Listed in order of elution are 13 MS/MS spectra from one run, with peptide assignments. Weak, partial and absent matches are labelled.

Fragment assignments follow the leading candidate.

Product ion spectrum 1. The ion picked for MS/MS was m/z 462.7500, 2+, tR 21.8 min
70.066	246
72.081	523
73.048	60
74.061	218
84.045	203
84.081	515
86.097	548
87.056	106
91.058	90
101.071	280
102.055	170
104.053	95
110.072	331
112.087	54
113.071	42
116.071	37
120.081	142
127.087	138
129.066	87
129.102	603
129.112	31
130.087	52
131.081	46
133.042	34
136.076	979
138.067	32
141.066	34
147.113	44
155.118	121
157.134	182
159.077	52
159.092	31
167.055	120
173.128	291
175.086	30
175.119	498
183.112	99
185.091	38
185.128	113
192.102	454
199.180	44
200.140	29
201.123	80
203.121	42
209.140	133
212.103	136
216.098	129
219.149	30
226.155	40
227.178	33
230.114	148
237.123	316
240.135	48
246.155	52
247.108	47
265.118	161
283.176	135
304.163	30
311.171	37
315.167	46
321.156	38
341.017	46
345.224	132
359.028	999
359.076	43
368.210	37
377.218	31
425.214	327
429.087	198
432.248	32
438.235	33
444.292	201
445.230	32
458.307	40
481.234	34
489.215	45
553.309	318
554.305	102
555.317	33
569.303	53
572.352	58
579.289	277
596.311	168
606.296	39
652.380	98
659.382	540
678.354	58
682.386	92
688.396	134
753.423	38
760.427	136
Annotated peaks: {"y(1)": 175.119, "y(2)": 246.155, "y(3)": 345.224, "y(4)": 444.292, "y(5)": 572.352, "y(6)": 659.382, "y(7)": 760.427, "b(2)": 265.118, "b(2)-H2O": 247.108, "a(2)": 237.123, "SQV internal": 315.167, "imm. V": 72.081, "imm. T": 74.061, "imm. Q-NH3": 84.045, "imm. Q": 101.071, "imm. R-NH3": 112.087, "imm. R": 129.112, "imm. Y": 136.076}
Putative peptide: YTSQVVAR via the M+1 peak
Estimated confidence: 99%
Formula: C40H66N12O13; Matched intensity: 32%; Bonds covered: 7 of 7

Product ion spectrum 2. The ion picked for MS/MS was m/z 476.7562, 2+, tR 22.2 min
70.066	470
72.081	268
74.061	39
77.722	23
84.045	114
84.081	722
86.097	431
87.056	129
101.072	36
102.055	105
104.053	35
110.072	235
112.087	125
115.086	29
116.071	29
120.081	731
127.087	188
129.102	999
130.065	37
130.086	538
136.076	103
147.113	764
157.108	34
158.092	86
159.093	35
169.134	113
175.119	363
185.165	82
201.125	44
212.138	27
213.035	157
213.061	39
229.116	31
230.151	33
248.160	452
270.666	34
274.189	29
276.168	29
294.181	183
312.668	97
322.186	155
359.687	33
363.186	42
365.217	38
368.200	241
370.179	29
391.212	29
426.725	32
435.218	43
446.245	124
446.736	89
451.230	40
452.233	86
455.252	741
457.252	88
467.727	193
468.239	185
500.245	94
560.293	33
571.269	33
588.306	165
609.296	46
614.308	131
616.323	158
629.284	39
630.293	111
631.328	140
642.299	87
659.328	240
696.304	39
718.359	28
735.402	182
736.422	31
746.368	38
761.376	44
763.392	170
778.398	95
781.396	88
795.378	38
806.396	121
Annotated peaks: {"y(1)": 147.113, "y(2)": 294.181, "y(3)": 365.217, "b(3)": 457.252, "b(5)": 659.328, "b(6)": 806.396, "y(1)-H2O": 129.102, "y(1)-NH3": 130.086, "y(2)-H2O": 276.168, "y(6)-H2O": 778.398, "b(4)-NH3": 571.269, "b(5)-NH3": 642.299, "precursor-NH3²⁺": 468.239, "imm. E-H2O": 84.045, "imm. K-NH3": 84.081, "imm. E": 102.055, "imm. M": 104.053, "imm. R-NH3": 112.087, "imm. F": 120.081}
Putative peptide: REK(carb)MAFK
Estimated confidence: 85%
Formula: C41H69N13O11S; Matched intensity: 42%; Bonds covered: 4 of 6

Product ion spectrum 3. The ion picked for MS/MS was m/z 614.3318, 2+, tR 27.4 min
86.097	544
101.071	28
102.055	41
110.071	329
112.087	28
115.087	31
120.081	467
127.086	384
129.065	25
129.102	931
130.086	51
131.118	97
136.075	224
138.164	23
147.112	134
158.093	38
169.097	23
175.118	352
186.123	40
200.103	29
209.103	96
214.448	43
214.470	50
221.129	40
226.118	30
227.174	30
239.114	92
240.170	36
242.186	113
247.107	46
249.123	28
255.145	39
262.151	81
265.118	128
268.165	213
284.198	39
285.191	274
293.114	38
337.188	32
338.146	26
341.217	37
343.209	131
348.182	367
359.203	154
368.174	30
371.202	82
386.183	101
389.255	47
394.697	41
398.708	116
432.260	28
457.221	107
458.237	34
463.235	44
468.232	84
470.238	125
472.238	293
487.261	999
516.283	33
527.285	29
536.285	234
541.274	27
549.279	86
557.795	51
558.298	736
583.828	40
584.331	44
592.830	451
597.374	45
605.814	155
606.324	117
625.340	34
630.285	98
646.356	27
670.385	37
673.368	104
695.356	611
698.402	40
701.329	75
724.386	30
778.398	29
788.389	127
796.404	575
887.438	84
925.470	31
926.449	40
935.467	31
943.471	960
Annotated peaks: {"y(1)": 175.118, "y(2)": 262.151, "y(4)": 487.261, "y(5)": 558.298, "y(6)": 695.356, "y(6)²⁺": 348.182, "y(7)": 796.404, "y(7)²⁺": 398.708, "y(8)": 943.471, "y(8)²⁺": 472.238, "y(9)²⁺": 557.795, "b(2)": 285.191, "b(3)": 432.260, "b(6)²⁺": 371.202, "y(1)-NH3": 158.093, "y(4)-NH3": 470.238, "y(5)-NH3": 541.274, "y(7)-H2O": 778.398, "y(8)-H2O": 925.470, "y(8)-NH3": 926.449, "y(8)-H2O²⁺": 463.235, "y(9)-NH3²⁺": 549.279, "b(2)-NH3": 268.165, "b(4)-NH3": 516.283, "precursor-NH3²⁺": 605.814, "AP internal": 169.097, "HA internal": 209.103, "FT-CO internal": 221.129, "PQ internal": 226.118, "TH internal": 239.114, "FT internal": 249.123, "FTH internal": 386.183, "FTHA internal": 457.221, "imm. L/I": 86.097, "imm. Q": 101.071, "imm. H": 110.071, "imm. R-NH3": 112.087, "imm. F": 120.081}
Putative peptide: LK(carb)FTHAPQSR
Estimated confidence: 85%
Lower-ranked matches: (carb)-LKFTHAPQSR (5%)
Formula: C54H86N18O15; Matched intensity: 63%; Bonds covered: 8 of 9

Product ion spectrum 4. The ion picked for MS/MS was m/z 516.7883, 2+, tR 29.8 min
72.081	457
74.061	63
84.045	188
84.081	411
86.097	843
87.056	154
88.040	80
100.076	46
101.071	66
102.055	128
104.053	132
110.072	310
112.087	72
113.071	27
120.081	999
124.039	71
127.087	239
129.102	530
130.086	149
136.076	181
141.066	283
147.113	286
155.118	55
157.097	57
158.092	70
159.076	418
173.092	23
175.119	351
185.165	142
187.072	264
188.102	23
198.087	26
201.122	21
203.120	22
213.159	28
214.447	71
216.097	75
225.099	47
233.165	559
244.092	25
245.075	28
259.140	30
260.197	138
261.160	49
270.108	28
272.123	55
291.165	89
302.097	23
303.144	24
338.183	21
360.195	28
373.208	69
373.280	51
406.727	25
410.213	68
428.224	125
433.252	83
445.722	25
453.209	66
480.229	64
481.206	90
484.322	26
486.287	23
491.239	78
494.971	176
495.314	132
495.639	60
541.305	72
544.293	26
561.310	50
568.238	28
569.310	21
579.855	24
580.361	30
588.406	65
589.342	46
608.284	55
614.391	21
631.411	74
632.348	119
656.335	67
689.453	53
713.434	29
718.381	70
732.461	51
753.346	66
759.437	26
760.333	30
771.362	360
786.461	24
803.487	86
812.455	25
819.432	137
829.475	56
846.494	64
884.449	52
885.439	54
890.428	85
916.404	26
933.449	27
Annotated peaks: {"y(1)": 147.113, "y(2)": 260.197, "y(3)": 373.280, "y(5)": 631.411, "y(6)": 732.461, "y(7)": 846.494, "b(2)": 187.072, "y(1)-H2O": 129.102, "y(1)-NH3": 130.086, "y(5)-NH3": 614.391, "y(7)-NH3": 829.475, "a(2)": 159.076, "imm. T": 74.061, "imm. E-H2O": 84.045, "imm. K-NH3": 84.081, "imm. L/I": 86.097, "imm. N": 87.056, "imm. E": 102.055}
Putative peptide: GENTSK(carb)ILK
Estimated confidence: 75%

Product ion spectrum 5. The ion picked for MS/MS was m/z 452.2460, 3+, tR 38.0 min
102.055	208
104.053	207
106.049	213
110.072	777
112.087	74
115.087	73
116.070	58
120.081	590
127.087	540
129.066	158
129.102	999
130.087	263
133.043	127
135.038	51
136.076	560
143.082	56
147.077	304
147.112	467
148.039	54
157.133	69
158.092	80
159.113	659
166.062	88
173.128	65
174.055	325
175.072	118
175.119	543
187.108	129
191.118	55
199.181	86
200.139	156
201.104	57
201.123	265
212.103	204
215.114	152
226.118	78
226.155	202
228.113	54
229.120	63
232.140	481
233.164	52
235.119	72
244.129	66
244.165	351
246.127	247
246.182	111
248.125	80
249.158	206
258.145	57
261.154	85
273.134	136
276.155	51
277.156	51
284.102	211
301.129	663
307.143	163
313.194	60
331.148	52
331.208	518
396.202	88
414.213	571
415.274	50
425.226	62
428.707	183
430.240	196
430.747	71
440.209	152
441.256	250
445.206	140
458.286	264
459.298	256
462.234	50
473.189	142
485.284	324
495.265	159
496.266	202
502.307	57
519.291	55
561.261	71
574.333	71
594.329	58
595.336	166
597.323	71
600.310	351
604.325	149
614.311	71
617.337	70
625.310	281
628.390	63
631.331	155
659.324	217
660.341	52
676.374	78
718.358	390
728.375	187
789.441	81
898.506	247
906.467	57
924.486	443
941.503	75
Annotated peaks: {"y(1)": 175.119, "y(2)": 232.140, "y(3)": 331.208, "y(4)": 502.307, "y(5)": 617.337, "b(2)": 277.156, "b(3)": 414.213, "b(5)": 625.310, "y(1)-NH3": 158.092, "y(2)-NH3": 215.114, "y(4)-NH3": 485.284, "y(5)-NH3": 600.310, "y(8)-NH3": 924.486, "b(3)-H2O": 396.202, "a(2)": 249.158, "imm. H": 110.072, "imm. R-NH3": 112.087, "imm. Y": 136.076}
Putative peptide: IYHPNIDK(carb)VGR
Estimated confidence: 90%
Formula: C60H95N19O17; Matched intensity: 29%; Bonds covered: 8 of 10

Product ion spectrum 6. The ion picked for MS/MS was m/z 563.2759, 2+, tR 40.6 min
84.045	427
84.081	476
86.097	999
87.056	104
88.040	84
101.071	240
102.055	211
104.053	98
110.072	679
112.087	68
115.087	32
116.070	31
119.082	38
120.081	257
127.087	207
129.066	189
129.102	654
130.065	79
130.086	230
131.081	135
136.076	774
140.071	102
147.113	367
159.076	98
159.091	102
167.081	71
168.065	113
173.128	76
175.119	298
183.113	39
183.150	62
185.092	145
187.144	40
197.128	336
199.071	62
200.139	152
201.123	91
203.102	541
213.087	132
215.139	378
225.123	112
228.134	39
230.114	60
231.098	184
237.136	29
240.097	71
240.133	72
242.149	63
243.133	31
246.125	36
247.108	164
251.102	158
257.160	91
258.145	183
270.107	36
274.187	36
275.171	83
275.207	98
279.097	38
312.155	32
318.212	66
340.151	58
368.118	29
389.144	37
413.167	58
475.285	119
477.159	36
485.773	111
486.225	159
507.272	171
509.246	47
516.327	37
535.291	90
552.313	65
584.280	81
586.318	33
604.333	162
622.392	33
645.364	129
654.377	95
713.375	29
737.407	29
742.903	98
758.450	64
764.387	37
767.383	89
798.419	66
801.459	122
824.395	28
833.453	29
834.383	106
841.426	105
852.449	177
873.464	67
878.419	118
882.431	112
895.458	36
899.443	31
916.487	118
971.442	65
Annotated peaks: {"y(1)": 147.113, "y(2)": 275.171, "y(4)": 475.285, "y(5)": 604.333, "y(6)": 767.383, "y(7)": 882.431, "b(2)": 243.133, "y(1)-H2O": 129.102, "y(1)-NH3": 130.086, "y(2)-H2O": 257.160, "y(2)-NH3": 258.145, "y(5)-H2O": 586.318, "b(2)-H2O": 225.123, "b(3)-H2O": 340.151, "a(1)": 102.055, "a(2)": 215.139, "imm. E-H2O": 84.045, "imm. K-NH3": 84.081, "imm. L/I": 86.097, "imm. D": 88.040, "imm. Q": 101.071, "imm. Y": 136.076}
Putative peptide: EIDYESIQK via the M+1 peak
Estimated confidence: 85%
Formula: C49H77N11O19; Matched intensity: 42%; Bonds covered: 6 of 8

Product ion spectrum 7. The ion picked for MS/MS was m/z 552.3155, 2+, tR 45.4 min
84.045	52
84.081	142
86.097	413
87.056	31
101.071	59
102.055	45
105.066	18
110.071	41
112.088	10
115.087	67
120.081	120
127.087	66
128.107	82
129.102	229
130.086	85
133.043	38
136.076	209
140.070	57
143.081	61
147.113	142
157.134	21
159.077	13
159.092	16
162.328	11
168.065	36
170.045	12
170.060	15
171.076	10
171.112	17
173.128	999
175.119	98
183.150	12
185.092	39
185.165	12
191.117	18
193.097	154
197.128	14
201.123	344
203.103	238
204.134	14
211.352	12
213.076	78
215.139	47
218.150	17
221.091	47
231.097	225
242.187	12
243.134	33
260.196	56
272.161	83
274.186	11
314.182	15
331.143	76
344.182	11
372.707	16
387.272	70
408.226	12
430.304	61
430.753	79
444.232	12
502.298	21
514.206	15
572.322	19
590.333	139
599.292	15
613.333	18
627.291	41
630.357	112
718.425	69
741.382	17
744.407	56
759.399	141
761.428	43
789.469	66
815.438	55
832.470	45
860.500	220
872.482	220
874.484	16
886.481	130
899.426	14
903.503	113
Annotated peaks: {"y(1)": 147.113, "y(2)": 260.196, "y(4)": 430.304, "y(5)": 590.333, "y(6)": 761.428, "y(7)": 832.470, "y(8)": 903.503, "b(2)": 201.123, "b(3)": 272.161, "y(1)-H2O": 129.102, "y(1)-NH3": 130.086, "y(2)-H2O": 242.187, "y(6)-NH3": 744.407, "y(6)-NH3²⁺": 372.707, "y(7)-NH3": 815.438, "y(7)-NH3²⁺": 408.226, "y(8)-NH3": 886.481, "a(2)": 173.128, "AA-CO internal": 115.087, "AA internal": 143.081, "GI internal": 171.112, "AAK(carb) internal": 314.182, "C(cam)GI internal": 331.143, "imm. K-NH3": 84.081, "imm. L/I": 86.097, "imm. C(cam)": 133.043}
Putative peptide: SIAAK(carb)C(cam)GILK
Estimated confidence: 90%
Formula: C47H86N14O14S; Matched intensity: 52%; Bonds covered: 7 of 9

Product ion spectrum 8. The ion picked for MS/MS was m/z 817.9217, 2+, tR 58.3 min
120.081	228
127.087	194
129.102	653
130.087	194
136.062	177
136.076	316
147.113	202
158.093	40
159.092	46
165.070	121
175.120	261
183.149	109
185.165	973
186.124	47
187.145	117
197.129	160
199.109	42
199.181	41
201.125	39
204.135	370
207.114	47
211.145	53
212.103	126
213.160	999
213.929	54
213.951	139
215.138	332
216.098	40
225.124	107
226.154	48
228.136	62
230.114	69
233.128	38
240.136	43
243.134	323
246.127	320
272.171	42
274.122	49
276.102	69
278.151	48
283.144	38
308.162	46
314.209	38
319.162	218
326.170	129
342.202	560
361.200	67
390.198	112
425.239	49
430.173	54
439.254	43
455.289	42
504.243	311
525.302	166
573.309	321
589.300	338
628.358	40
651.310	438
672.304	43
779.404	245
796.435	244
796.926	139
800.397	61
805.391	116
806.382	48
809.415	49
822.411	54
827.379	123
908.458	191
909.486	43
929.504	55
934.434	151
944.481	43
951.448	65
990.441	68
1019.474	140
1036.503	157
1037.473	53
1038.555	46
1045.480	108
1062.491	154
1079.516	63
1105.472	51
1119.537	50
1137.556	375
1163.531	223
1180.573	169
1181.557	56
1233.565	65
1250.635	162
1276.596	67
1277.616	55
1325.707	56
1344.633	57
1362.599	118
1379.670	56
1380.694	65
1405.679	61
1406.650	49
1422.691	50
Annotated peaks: {"y(1)": 147.113, "y(2)": 204.135, "y(3)": 319.162, "y(4)": 390.198, "y(5)": 504.243, "y(6)": 651.310, "y(7)": 822.411, "y(8)": 951.448, "y(9)": 1079.516, "y(10)": 1180.573, "y(12)": 1422.691, "b(2)": 213.160, "b(3)": 342.202, "b(4)": 455.289, "y(1)-H2O": 129.102, "y(1)-NH3": 130.087, "y(2)-H2O": 186.124, "y(7)-NH3": 805.391, "y(8)-NH3": 934.434, "y(9)-NH3": 1062.491, "y(10)-NH3": 1163.531, "a(2)": 185.165, "a(3)": 314.209, "precursor-NH3²⁺": 809.415, "LT-CO internal": 187.145, "LT-H2O internal": 197.129, "TQ-H2O internal": 212.103, "LT internal": 215.138, "LE-H2O internal": 225.124, "TQ internal": 230.114, "LE internal": 243.134, "imm. F": 120.081}
Putative peptide: VLELTQEK(carb)FNADGK
Estimated confidence: 90%
Formula: C71H115N19O25; Matched intensity: 53%; Bonds covered: 12 of 13

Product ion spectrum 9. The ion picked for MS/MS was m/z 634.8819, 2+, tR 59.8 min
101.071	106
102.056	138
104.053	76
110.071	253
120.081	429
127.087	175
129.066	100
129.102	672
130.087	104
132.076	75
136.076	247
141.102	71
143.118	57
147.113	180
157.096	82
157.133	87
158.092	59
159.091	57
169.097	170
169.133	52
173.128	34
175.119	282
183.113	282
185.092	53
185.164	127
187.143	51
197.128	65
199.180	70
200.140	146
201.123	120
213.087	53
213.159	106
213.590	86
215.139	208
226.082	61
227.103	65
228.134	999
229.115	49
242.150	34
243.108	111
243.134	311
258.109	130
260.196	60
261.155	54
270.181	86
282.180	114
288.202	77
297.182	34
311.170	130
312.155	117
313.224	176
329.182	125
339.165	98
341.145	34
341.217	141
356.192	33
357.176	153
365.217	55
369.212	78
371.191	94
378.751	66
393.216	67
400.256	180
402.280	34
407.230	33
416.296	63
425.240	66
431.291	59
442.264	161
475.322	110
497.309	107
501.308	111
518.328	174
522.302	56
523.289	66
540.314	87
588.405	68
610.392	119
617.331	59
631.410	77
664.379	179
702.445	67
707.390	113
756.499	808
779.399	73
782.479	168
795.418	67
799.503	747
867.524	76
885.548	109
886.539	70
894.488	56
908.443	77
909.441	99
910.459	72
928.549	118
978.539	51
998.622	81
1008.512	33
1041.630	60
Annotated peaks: {"y(1)": 147.113, "y(2)": 260.196, "y(4)": 518.328, "y(5)": 631.410, "y(6)": 702.445, "y(7)": 799.503, "y(7)²⁺": 400.256, "y(8)": 928.549, "y(9)": 1041.630, "b(2)": 129.066, "b(3)": 228.134, "b(4)": 341.217, "y(1)-H2O": 129.102, "y(1)-NH3": 130.087, "y(4)-NH3": 501.308, "y(7)-NH3": 782.479, "a(2)": 101.071, "a(3)": 200.140, "a(4)": 313.224, "GVL internal": 270.181, "PAI internal": 282.180, "PAIS internal": 369.212, "PAISK(carb) internal": 540.314, "imm. E": 102.056}
Putative peptide: AGVLEPAISK(carb)IK
Estimated confidence: 90%
Formula: C57H101N15O17; Matched intensity: 37%; Bonds covered: 9 of 11

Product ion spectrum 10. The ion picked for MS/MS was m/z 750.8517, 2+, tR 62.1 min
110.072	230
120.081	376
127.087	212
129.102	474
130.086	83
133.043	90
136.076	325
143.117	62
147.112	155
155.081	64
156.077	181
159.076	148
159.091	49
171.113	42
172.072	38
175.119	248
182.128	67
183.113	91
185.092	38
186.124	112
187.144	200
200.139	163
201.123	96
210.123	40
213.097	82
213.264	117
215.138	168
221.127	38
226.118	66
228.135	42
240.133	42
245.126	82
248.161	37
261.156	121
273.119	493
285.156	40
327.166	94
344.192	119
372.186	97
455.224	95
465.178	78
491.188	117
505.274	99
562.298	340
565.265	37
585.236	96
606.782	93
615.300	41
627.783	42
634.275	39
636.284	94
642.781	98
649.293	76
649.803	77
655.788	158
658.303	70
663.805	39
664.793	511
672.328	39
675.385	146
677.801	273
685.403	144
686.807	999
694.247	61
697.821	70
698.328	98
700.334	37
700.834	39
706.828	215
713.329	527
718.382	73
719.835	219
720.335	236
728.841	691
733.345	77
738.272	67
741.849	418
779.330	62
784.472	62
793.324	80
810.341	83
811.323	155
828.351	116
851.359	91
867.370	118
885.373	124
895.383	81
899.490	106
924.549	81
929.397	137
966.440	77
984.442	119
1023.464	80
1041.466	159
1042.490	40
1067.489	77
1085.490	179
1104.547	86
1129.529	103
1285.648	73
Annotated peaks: {"y(1)": 147.112, "y(3)": 261.156, "y(5)": 505.274, "y(6)": 562.298, "y(7)": 675.385, "y(8)": 828.351, "y(9)": 929.397, "y(11)": 1129.529, "y(11)²⁺": 565.265, "y(14)²⁺": 700.334, "b(2)": 159.076, "b(3)": 273.119, "b(4)": 372.186, "y(1)-H2O": 129.102, "y(1)-NH3": 130.086, "y(2)-H2O": 186.124, "y(8)-H2O": 810.341, "y(8)-NH3": 811.323, "b(5)-H2O": 455.224, "a(3)": 245.126, "a(4)": 344.192, "precursor-H2O²⁺": 741.849, "imm. F": 120.081, "y(14)²⁺ M+1": 700.834}
Putative peptide: TGNVTVTDLGPFGGK with a calcium ion in place of two protons (+37.947 Da); the site is not settled
Estimated confidence: 90%

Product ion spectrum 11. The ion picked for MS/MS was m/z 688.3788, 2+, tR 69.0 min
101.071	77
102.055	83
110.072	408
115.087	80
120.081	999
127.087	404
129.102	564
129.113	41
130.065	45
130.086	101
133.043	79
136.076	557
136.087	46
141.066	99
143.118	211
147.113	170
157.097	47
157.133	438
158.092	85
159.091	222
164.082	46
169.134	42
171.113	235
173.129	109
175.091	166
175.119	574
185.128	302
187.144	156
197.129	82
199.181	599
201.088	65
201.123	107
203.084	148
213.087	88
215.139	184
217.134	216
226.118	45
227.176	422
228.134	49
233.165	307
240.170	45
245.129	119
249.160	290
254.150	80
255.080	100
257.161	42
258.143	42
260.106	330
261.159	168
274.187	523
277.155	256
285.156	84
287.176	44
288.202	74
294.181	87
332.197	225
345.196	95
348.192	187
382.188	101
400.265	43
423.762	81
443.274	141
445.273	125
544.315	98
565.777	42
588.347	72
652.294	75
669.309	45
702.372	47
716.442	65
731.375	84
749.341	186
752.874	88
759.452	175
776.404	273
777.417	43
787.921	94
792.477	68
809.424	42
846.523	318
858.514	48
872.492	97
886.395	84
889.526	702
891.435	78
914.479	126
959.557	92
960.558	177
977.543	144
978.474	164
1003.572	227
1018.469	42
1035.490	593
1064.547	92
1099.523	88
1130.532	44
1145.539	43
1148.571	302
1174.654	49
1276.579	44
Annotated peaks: {"y(1)": 175.119, "y(2)": 274.187, "y(5)": 588.347, "y(7)": 776.404, "y(8)": 891.435, "y(9)": 978.474, "y(10)": 1035.490, "y(11)": 1148.571, "b(2)": 227.176, "y(1)-NH3": 158.092, "y(2)-NH3": 257.161, "y(10)-NH3": 1018.469, "a(2)": 199.181, "IGS internal": 258.143, "imm. R": 129.113}
Putative peptide: LLIGSDGMNSLVR via the M+1 peak
Estimated confidence: 99%
Formula: C58H103N17O19S; Matched intensity: 23%; Bonds covered: 8 of 12

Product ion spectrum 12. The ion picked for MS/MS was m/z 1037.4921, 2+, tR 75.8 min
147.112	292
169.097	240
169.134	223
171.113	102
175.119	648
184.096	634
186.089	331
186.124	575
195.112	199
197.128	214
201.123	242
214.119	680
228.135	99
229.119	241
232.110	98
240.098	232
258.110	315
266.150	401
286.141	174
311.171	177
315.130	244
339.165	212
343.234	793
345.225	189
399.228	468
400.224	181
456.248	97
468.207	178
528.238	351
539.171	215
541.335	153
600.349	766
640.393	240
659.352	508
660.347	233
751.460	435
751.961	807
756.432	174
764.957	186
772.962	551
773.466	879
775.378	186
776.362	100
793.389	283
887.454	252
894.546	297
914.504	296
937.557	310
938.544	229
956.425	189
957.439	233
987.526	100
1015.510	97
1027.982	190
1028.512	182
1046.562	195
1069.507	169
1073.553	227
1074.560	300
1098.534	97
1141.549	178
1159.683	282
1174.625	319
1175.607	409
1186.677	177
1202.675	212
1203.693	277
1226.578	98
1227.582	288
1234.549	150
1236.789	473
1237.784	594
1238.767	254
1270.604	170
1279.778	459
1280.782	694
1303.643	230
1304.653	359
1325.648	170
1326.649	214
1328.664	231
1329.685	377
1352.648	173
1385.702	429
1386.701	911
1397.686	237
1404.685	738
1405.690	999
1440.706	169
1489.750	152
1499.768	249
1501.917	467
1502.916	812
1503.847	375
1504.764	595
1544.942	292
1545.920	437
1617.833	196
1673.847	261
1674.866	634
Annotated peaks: {"y(1)": 175.119, "y(6)": 600.349, "y(8)": 756.432, "y(10)": 914.504, "y(13)": 1328.664, "y(14)": 1385.702, "y(11)-NH3": 1028.512, "precursor-H2O²⁺": 1027.982, "y(14) M+1": 1386.701}
Putative peptide: Q(deam)GDGTDIGPWMSAGVPGASLR via the M+1 peak
Estimated confidence: 60%

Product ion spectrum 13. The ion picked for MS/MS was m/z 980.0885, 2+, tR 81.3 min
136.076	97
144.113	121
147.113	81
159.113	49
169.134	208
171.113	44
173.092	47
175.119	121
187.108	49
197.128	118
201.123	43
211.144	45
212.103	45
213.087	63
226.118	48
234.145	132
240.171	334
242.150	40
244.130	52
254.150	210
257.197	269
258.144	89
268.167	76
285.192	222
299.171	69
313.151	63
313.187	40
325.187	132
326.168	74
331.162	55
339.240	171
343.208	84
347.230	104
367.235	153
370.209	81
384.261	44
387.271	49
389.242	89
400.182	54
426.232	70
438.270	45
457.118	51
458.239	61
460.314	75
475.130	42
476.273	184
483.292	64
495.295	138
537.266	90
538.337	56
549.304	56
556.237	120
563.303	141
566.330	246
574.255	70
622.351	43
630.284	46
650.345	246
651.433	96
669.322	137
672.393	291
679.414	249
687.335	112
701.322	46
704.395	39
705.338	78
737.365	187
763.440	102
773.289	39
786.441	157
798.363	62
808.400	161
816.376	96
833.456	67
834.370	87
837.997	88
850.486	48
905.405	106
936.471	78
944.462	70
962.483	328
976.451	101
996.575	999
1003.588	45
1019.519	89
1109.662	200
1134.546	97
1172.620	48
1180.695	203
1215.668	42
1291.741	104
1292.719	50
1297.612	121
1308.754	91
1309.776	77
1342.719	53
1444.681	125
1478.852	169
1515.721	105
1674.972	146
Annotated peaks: {"y(1)": 147.113, "y(2)": 234.145, "y(3)": 347.230, "y(4)": 460.314, "y(6)": 672.393, "y(7)": 786.441, "y(9)": 996.575, "y(10)": 1109.662, "y(11)": 1180.695, "y(12)": 1308.754, "y(14)": 1478.852, "y(16)": 1674.972, "y(16)²⁺": 837.997, "b(2)": 285.192, "b(5)": 538.337, "b(2)-NH3": 268.167, "a(1)": 144.113, "a(2)": 257.197, "PVG internal": 254.150, "GLQ internal": 299.171, "LQA internal": 313.187, "PIN internal": 325.187, "IPVG internal": 367.235, "GLQA internal": 370.209, "LPIN internal": 438.270, "PVGLQ internal": 495.295, "PINPD internal": 537.266, "PVGLQA internal": 566.330}
Putative peptide: K(carb)IPVGLQALPINPDIISK
Estimated confidence: 90%
Formula: C90H155N23O25; Matched intensity: 41%; Bonds covered: 13 of 17

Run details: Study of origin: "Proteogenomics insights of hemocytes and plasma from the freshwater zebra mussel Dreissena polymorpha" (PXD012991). Sample organism: Dreissena polymorpha. The proteins were cleaved with trypsin. Source instrument: Q Exactive.